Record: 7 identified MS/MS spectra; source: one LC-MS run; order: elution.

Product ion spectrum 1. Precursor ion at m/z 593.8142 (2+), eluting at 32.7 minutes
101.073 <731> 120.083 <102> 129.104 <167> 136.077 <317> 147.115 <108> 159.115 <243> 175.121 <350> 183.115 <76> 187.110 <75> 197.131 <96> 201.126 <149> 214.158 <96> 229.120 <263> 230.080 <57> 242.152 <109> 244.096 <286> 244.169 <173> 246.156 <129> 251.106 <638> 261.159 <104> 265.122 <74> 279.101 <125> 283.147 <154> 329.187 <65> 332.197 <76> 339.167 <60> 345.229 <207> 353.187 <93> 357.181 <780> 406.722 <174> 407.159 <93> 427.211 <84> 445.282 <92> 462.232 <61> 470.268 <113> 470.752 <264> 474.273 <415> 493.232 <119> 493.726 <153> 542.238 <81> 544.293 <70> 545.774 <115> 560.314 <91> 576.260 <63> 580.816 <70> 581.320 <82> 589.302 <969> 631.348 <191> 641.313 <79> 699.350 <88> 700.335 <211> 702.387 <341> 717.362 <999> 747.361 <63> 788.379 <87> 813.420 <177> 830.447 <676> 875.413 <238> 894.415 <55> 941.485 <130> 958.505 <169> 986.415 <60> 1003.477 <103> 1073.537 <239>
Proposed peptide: IDQLQN(deam)EVAR - almost certain
Error: +12.5 ppm | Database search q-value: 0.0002 | Neutral mass: 1185.614 Da | Order not shown by the fragments: none
Peak annotations: [(175.121, "y1"), (246.156, "y2"), (345.229, "y3"), (474.273, "y4"), (589.302, "y5"), (717.362, "y6"), (830.447, "y7"), (958.505, "y8"), (1073.537, "y9"), (229.120, "b2"), (357.181, "b3"), (470.268, "b4"), (699.350, "y6-H2O"), (700.335, "y6-NH3"), (813.420, "y7-NH3"), (406.722, "y7-H2O++"), (941.485, "y8-NH3"), (470.752, "y8-H2O++"), (339.167, "b3-H2O"), (201.126, "a2"), (329.187, "a3"), (214.158, "int QL-CO"), (242.152, "int QL"), (244.096, "int DQ"), (101.073, "Q immonium")]

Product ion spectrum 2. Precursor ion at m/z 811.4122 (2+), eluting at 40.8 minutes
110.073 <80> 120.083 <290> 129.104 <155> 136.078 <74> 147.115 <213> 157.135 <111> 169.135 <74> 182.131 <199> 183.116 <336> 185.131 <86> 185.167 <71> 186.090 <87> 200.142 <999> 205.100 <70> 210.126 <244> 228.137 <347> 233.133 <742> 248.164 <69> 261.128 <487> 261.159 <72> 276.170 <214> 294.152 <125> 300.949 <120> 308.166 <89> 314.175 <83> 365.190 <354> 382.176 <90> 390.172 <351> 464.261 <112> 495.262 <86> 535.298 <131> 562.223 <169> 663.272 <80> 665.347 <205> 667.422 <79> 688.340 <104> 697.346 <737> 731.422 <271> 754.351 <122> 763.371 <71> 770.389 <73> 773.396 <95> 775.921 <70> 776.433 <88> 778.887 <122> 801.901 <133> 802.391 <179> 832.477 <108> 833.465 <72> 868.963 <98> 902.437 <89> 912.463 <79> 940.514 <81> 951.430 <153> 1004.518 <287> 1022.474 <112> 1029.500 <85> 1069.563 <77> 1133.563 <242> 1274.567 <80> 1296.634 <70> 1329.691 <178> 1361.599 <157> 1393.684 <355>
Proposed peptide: QVPYEGDTPVAVAM(ox)K isolated at M+1 - almost certain
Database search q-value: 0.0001 | Neutral mass: 1620.810 Da (M+1 peak) | Order not shown by the fragments: Q1-V2, G6-D7, P9-V10
Peak annotations: [(147.115, "y1"), (294.152, "y2"), (365.190, "y3"), (464.261, "y4"), (535.298, "y5"), (731.422, "y7"), (832.477, "y8"), (1004.518, "y10"), (1133.563, "y11"), (1296.634, "y12"), (1393.684, "y13"), (697.346, "y13++"), (228.137, "b2"), (129.104, "y1-H2O"), (667.422, "y7-CH4SO"), (1069.563, "y11-CH4SO"), (1329.691, "y13-CH4SO"), (665.347, "y13-CH4SO++"), (688.340, "y13-H2O++"), (210.126, "b2-H2O"), (308.166, "b3-NH3"), (200.142, "a2"), (801.901, "parent-H2O++"), (802.391, "parent-NH3++"), (233.133, "int PY-CO"), (261.128, "int PY"), (390.172, "int PYE"), (562.223, "int PYEGD"), (663.272, "int PYEGDT"), (136.078, "Y immonium")]

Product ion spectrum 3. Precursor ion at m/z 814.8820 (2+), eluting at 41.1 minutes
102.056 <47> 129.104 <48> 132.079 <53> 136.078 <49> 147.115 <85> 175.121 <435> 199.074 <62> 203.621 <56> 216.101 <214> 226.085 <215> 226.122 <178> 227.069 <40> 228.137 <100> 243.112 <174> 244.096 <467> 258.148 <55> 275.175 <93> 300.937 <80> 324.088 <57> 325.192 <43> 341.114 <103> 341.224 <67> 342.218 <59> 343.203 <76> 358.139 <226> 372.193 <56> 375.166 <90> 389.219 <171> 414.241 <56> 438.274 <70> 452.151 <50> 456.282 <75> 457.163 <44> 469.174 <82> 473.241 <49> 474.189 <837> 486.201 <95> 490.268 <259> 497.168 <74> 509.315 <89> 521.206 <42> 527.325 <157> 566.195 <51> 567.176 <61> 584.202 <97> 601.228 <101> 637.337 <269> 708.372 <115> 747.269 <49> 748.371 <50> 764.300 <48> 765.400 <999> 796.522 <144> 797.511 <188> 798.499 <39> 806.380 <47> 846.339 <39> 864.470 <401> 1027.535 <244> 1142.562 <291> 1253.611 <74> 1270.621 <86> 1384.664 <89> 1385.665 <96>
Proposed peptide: NENQDYVGAFTNQK isolated at M+1 - almost certain
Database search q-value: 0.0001 | Neutral mass: 1627.749 Da (M+1 peak) | Order not shown by the fragments: N1-E2
Peak annotations: [(147.115, "y1"), (275.175, "y2"), (389.219, "y3"), (490.268, "y4"), (637.337, "y5"), (708.372, "y6"), (765.400, "y7"), (864.470, "y8"), (1027.535, "y9"), (1142.562, "y10"), (1270.621, "y11"), (1384.664, "y12"), (244.096, "b2"), (358.139, "b3"), (486.201, "b4"), (601.228, "b5"), (764.300, "b6"), (129.104, "y1-H2O"), (258.148, "y2-NH3"), (372.193, "y3-NH3"), (473.241, "y4-NH3"), (748.371, "y7-NH3"), (226.085, "b2-H2O"), (227.069, "b2-NH3"), (341.114, "b3-NH3"), (469.174, "b4-NH3"), (584.202, "b5-NH3"), (747.269, "b6-NH3"), (846.339, "b7-NH3"), (216.101, "a2"), (228.137, "int VGA"), (243.112, "int NQ"), (521.206, "int NQDY"), (102.056, "E immonium"), (136.078, "Y immonium"), (1385.665, "y12 iso1")]

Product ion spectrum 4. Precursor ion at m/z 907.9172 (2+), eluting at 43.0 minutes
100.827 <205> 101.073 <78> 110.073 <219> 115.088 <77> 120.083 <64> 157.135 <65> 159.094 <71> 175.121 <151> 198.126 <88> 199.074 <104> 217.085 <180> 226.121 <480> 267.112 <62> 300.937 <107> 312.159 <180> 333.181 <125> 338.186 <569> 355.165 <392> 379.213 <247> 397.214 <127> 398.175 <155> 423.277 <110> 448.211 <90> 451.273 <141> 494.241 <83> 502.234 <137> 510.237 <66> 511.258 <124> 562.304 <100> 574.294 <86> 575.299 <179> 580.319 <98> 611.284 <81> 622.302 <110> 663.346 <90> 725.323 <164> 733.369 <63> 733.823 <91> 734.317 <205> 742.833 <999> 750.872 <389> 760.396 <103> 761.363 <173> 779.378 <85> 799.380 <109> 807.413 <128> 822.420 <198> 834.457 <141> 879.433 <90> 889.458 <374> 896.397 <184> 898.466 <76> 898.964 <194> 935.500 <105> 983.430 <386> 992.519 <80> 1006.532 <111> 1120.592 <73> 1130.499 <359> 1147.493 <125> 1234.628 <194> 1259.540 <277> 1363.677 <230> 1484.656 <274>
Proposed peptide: DTLPQEFSGNNTGDYR isolated at M+1 - almost certain
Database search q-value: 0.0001 | Neutral mass: 1813.820 Da (M+1 peak) | Order not shown by the fragments: D1-T2, P4-Q5, G9-N10, G13-D14
Peak annotations: [(175.121, "y1"), (338.186, "y2"), (510.237, "y4"), (611.284, "y5"), (725.323, "y6"), (896.397, "y8"), (983.430, "y9"), (1130.499, "y10"), (1259.540, "y11"), (1484.656, "y13"), (742.833, "y13++"), (799.380, "y14++"), (217.085, "b2"), (733.823, "y13-H2O++"), (734.317, "y13-NH3++"), (199.074, "b2-H2O"), (312.159, "b3-H2O"), (355.165, "int PQE"), (502.234, "int PQEF"), (101.073, "Q immonium"), (120.083, "F immonium")]

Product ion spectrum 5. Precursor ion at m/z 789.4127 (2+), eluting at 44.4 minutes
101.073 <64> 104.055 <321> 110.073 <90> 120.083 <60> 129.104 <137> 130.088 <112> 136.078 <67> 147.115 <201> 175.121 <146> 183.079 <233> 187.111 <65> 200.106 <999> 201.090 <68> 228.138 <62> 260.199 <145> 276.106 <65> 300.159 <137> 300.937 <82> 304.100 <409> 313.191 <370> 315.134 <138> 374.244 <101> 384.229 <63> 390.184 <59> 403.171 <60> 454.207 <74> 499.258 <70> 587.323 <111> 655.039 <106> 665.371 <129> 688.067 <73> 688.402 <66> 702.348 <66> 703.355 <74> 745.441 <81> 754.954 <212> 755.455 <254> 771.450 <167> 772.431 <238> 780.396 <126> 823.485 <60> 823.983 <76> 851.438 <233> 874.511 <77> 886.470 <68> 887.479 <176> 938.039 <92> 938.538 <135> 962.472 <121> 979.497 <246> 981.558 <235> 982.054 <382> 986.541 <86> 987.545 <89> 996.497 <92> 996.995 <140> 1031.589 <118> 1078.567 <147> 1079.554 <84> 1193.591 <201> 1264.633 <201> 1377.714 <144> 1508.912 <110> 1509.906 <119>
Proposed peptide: AQLADVQADYQNLK isolated at M+1 - highly likely
Neutral mass: 1576.811 Da (M+1 peak) | Order not shown by the fragments: A1-Q2, Y10-Q11
Peak annotations: [(147.115, "y1"), (260.199, "y2"), (374.244, "y3"), (665.371, "y5"), (780.396, "y6"), (851.438, "y7"), (979.497, "y8"), (1078.567, "y9"), (1193.591, "y10"), (1264.633, "y11"), (1377.714, "y12"), (200.106, "b2"), (313.191, "b3"), (384.229, "b4"), (499.258, "b5"), (129.104, "y1-H2O"), (130.088, "y1-NH3"), (962.472, "y8-NH3"), (183.079, "b2-NH3"), (228.138, "int VQ"), (300.159, "int LAD"), (315.134, "int QAD"), (101.073, "Q immonium"), (136.078, "Y immonium")]

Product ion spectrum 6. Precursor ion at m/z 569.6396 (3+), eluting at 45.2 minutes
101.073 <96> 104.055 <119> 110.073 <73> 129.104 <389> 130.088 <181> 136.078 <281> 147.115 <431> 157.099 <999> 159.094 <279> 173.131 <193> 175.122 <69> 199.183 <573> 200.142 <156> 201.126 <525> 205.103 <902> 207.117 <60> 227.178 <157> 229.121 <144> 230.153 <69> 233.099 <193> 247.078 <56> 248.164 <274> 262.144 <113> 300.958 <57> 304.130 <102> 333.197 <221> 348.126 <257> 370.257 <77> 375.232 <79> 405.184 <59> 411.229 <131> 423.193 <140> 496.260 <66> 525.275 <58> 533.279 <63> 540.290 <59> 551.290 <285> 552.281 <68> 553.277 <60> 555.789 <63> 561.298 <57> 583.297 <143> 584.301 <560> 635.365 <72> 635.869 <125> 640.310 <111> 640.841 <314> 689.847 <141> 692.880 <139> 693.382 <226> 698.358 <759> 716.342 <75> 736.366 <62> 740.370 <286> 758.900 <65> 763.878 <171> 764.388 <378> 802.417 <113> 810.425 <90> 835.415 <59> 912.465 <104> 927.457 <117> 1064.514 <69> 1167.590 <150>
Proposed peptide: LLTVTNHYPYELDK isolated at M+1 - almost certain
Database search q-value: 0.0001 | Neutral mass: 1705.897 Da (M+1 peak) | Order not shown by the fragments: T5-N6, P9-E11
Peak annotations: [(147.115, "y1"), (262.144, "y2"), (375.232, "y3"), (764.388, "y6"), (927.457, "y7"), (1064.514, "y8"), (640.310, "y10++"), (689.847, "y11++"), (740.370, "y12++"), (227.178, "b2"), (129.104, "y1-H2O"), (130.088, "y1-NH3"), (199.183, "a2"), (110.073, "H immonium"), (136.078, "Y immonium")]

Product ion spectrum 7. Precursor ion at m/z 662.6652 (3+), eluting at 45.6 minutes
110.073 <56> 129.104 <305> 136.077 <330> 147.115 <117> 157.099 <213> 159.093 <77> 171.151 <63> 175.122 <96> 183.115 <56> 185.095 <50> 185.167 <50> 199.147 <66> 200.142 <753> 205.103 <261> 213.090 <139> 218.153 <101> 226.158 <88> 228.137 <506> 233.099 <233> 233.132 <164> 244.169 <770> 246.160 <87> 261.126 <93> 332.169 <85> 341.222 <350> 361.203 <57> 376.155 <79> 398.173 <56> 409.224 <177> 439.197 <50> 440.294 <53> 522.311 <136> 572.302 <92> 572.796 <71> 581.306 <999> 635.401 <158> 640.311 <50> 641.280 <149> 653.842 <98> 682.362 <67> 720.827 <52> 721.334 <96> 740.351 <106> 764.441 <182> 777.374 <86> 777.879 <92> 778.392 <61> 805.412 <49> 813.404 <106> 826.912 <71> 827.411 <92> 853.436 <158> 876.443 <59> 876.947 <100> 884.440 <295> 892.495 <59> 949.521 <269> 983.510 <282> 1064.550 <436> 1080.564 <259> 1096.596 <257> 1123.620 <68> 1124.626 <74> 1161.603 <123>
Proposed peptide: TMVVLYGDHYGISNTDAK isolated at M+2 - highly likely
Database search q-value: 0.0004 | Neutral mass: 1984.974 Da (M+2 peak) | Order not shown by the fragments: T1-M2, Y6-Y10, G11-D16
Peak annotations: [(147.115, "y1"), (218.153, "y2"), (805.412, "y8"), (720.827, "y13++"), (777.374, "y14++"), (826.912, "y15++"), (876.443, "y16++"), (233.099, "b2"), (332.169, "b3"), (129.104, "y1-H2O"), (200.142, "y2-H2O"), (205.103, "a2"), (110.073, "H immonium"), (136.077, "Y immonium"), (721.334, "y13++ iso1"), (777.879, "y14++ iso1"), (827.411, "y15++ iso1"), (876.947, "y16++ iso1")]

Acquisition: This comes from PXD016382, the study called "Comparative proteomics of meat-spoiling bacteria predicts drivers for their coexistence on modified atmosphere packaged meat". Sample details: material: bacterial cells; medium: meat simulation medium; time: exponential growth phase. Digested with trypsin. Instrument used: Q Exactive HF-X. Fragmentation used: HCD.